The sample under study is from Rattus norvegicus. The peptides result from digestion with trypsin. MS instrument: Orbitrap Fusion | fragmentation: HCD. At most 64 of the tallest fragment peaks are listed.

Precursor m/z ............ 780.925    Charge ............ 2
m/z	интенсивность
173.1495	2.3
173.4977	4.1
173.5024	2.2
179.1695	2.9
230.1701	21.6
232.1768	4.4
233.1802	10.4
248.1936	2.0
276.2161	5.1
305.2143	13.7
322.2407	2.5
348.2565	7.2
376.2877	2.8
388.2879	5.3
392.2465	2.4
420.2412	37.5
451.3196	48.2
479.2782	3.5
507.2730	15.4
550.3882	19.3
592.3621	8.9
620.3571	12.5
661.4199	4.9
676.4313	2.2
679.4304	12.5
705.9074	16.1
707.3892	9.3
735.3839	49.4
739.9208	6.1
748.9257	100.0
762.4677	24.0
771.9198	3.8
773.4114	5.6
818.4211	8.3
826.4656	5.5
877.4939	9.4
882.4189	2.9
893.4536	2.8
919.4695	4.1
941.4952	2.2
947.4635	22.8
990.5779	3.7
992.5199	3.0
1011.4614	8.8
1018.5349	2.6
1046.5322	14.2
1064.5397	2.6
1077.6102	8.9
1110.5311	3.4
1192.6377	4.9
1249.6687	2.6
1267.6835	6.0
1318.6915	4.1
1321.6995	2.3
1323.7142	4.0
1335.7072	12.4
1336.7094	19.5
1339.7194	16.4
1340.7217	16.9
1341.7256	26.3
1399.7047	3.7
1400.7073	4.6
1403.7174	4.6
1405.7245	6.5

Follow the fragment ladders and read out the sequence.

The precursor m/z of 780.925 at charge 2+ translates to a neutral mass of 1559.835 Da.

y ladder (C-terminus first), start = water + proton (19.018):
y1 451.3196: +432.3018 = K(+304.21)
y2 550.3882: +99.0686 = V
y3 679.4304: +129.0422 = E
y4 826.4656: +147.0352 = M(+15.99)
y5 941.4952: +115.0296 = D
Remainder from the last y ion to MH+: 619.35 = possibly E + W, after taking off the terminal +304.21

Take a proton (1.007) as the start and read the b series from the N-terminus:
b1 420.2412: +419.2339 = D with the terminal +304.21
b2 507.2730: +87.0318 = S
b3 620.3571: +113.0841 = L/I
b4 735.3839: +115.0268 = D
b5 882.4189: +147.0350 = M(+15.99)
b6 1011.4614: +129.0425 = E
b7 1110.5311: +99.0697 = V
Remainder from the last b ion to MH+ minus water: 432.30 = K(+304.21)

(+304.21)-DSLDM(+15.99)EVK(+304.21) matches; calculated mass 1559.836 Da. The steps do not tell L from I, so the letters chosen there are not shown by the ladders.

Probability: 0.99
Peak labels:
- intact tag, 305.2143
- a1, 392.2465
- b1, 420.2412
- y1, 451.3196
- a2, 479.2782
- b2, 507.2730
- y2, 550.3882
- a3, 592.3621
- b3, 620.3571
- y3-H2O, 661.4199
- y3, 679.4304
- a4, 707.3892
- b4, 735.3839
- precursor-CH4SO^2, 748.9257
- y4-CH4SO, 762.4677
- precursor-H2O^2, 771.9198
- b5-CH4SO, 818.4211
- y4, 826.4656
- y5-CH4SO, 877.4939
- b5, 882.4189
- y5, 941.4952
- b6-CH4SO, 947.4635
- y6-CH4SO, 990.5779
- b6, 1011.4614
- b7-CH4SO, 1046.5322
- y7-CH4SO, 1077.6102
- b7, 1110.5311